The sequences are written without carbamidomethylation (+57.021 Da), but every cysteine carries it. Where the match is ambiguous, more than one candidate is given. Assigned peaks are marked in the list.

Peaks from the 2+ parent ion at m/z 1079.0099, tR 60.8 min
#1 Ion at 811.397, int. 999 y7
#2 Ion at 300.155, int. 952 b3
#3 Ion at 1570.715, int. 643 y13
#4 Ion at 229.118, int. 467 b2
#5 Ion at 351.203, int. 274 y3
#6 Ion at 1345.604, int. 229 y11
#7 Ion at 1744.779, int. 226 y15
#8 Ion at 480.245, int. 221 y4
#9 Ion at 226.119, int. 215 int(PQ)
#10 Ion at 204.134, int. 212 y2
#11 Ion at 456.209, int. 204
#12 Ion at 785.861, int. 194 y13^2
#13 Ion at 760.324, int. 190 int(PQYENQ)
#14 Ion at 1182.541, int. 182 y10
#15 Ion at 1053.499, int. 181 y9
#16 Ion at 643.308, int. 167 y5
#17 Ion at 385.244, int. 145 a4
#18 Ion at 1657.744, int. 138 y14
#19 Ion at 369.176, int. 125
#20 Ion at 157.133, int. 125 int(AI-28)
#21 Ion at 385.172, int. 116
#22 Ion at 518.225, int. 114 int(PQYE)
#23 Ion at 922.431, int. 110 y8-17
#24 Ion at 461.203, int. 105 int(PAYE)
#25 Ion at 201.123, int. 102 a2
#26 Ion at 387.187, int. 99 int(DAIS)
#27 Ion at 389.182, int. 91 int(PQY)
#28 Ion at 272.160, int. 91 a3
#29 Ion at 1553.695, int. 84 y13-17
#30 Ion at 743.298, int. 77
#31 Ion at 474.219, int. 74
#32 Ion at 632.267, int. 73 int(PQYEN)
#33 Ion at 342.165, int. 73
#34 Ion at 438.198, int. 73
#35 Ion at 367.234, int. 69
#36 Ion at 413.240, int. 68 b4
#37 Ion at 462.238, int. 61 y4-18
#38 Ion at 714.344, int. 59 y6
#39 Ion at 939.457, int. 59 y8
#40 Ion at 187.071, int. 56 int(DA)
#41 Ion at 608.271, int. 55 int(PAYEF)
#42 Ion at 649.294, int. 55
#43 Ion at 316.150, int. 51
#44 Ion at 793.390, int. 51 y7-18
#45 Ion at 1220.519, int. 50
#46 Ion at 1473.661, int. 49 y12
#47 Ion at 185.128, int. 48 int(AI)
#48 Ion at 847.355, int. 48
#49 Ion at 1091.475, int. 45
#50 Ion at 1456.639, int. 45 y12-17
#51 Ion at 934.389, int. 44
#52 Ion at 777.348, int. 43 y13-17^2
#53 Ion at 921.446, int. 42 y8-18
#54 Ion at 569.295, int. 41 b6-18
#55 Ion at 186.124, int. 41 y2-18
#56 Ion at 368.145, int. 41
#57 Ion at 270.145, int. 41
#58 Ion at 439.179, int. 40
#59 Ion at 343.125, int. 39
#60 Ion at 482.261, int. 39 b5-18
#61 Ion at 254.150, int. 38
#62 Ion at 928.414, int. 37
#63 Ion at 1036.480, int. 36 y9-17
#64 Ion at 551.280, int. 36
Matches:
1. IDAISSPQYENQPAYEFGK (0.99)
Modifications: none | Monoisotopic mass: 2156.0062 Da | Intensity explained: 84% | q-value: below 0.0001 | From protein: Phospholipase B-like (EHI_114320, C4M8M7) | Taxon: Entamoeba histolytica | Observed mass: 2156.005 Da | Residues the ladder does not order: I1-D2, G18-K19

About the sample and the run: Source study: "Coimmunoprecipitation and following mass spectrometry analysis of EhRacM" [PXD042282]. The material is from Entamoeba histolytica HM-1:IMSS. Sample conditions: strain: HM-1:IMSS; material: trophozoites; genotype: empty vector (pEhEx-HA mock); treatment: DSP crosslinking; medium: BIS medium; extract: anti-HA co-immunoprecipitation eluate. Peptides were produced with trypsin as the protease. The peptides were measured on Orbitrap Fusion Lumos.